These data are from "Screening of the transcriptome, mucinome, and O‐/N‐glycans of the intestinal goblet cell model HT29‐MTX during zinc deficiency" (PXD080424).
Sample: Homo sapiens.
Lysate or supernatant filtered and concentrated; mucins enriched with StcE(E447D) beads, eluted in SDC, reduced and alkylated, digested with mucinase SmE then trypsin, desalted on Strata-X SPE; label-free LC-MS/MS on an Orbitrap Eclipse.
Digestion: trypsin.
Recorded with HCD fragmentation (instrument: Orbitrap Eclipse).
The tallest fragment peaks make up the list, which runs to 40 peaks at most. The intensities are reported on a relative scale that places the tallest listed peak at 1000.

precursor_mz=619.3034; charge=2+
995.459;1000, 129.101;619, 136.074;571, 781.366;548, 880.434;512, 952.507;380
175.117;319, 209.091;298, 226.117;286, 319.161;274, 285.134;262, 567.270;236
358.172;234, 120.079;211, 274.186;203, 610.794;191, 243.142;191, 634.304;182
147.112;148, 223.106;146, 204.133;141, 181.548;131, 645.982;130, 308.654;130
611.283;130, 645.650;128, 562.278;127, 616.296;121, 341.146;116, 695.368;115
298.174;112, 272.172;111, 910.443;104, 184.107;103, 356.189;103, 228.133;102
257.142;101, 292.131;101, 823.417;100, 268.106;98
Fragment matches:
120.079	immonium F
175.117	y1
226.117	b2-NH3
243.142	b2
274.186	y2
341.146	b3-NH3
358.172	b3
562.278	y9 2+
610.794	precursor-NH3 2+
616.296	y5-H2O
634.304	y5
781.366	y6
880.434	y7
995.459	y8
Interpretation: NKDVFQCEVR (prob. 99%)
Elemental formula: C52H84N16O17S
Explained intensity: 47%
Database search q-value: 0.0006
Species: Homo sapiens
Residues the ladder does not order: Q6-E8